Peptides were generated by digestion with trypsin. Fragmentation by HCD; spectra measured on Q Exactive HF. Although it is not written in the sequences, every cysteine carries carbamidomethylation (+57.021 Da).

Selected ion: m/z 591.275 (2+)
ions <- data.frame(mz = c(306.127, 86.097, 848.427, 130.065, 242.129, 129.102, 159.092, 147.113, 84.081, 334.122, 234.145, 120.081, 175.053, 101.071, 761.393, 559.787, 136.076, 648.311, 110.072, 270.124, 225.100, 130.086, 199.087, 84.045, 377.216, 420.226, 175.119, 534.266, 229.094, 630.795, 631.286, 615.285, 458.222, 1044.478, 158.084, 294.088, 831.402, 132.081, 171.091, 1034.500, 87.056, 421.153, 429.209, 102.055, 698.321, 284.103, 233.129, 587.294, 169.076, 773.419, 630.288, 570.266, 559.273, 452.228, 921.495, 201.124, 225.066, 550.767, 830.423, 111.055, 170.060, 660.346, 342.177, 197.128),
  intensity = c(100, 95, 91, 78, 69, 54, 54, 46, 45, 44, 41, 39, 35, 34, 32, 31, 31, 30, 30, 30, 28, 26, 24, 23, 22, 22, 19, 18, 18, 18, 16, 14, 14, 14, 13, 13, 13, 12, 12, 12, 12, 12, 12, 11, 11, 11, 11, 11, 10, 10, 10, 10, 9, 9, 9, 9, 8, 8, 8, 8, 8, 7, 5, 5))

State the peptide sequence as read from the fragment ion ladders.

With a charge of 2+, the precursor at m/z 591.275 amounts to 1180.535 Da as a neutral molecule.

y series read C-terminus first; origin at water plus a proton (19.018):
y1 147.113: +128.095 = K
y2 234.145: +87.032 = S
y3 420.226: +186.081 = W
y4 534.266: +114.040 = N
y5 648.311: +114.045 = N
y6 761.393: +113.082 = L/I
y7 848.427: +87.034 = S
y8 1034.500: +186.073 = W
From the last y ion to the intact peptide (MH+): 147.04 = M(+15.99)

Stepping through the b ions from the N-terminus, beginning from a proton (1.007):
b2 334.122: +333.115 = a gap that could be M(+15.99) + W
b3 421.153: +87.031 = S

The matched peptide reads M[+15.9949]WSLNNWSK and has a calculated mass of 1180.534 Da. The masses do not tell L from I, so that choice is not read from the ladders.

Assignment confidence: 0.99
Assigned peaks: 84.081 imm K-NH3 | 86.097 imm L/I | 87.056 imm N | 129.102 y1-H2O | 130.086 y1-NH3 | 147.113 y1 | 159.092 imm W | 201.124 internal SL | 229.094 internal NN | 234.145 y2 | 270.124 b2-CH4SO | 306.127 a2 | 334.122 b2 | 342.177 internal LNN | 420.226 y3 | 421.153 b3 | 429.209 internal SLNN | 534.266 y4 | 559.273 p-CH4SO++ | 631.286 y5-NH3 | 648.311 y5 | 698.321 b6-CH4SO | 761.393 y6 | 830.423 y7-H2O | 831.402 y7-NH3 | 848.427 y7 | 1034.500 y8